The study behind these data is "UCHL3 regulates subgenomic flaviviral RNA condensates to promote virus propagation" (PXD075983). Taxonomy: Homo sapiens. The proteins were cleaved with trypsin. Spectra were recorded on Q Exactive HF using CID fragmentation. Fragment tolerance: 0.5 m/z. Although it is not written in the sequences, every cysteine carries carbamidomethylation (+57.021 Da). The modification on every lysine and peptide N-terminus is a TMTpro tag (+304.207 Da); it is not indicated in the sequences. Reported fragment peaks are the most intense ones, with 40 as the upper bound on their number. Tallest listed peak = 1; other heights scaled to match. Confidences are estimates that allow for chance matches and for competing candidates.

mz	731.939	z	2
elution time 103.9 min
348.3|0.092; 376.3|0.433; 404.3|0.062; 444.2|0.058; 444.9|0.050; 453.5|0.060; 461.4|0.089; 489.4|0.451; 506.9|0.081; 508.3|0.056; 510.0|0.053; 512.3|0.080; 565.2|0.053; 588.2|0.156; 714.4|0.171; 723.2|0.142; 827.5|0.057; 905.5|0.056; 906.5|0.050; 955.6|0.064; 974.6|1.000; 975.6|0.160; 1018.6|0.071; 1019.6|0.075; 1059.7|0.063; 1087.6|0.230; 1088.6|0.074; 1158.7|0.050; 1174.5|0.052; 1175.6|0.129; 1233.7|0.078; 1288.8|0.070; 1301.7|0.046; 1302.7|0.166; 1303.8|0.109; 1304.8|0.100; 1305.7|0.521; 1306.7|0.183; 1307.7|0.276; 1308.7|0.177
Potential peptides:
1. AIPQLQGYLR (99%)
Chemical formula: C61[13C]7H112N16[15N]2O17 | Matched intensity: 55% | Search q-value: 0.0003 | Organism: Homo sapiens | Precursor neutral mass: 1461.863 Da | Order not fixed by the main ion series: P3-Q4, G7-Y8
Peak labels:
  348.3 a1
  376.3 b1
  461.4 a2
  489.4 b2
  508.3 y4
  714.4 b4
  723.2 precursor-H2O 2+
  827.5 b5
  955.6 b6
  974.6 y8
  975.6 y8 isotope
  1087.6 y9
  1088.6 y9 isotope
  1158.7 b8-NH3
  1175.6 b8
  1288.8 b9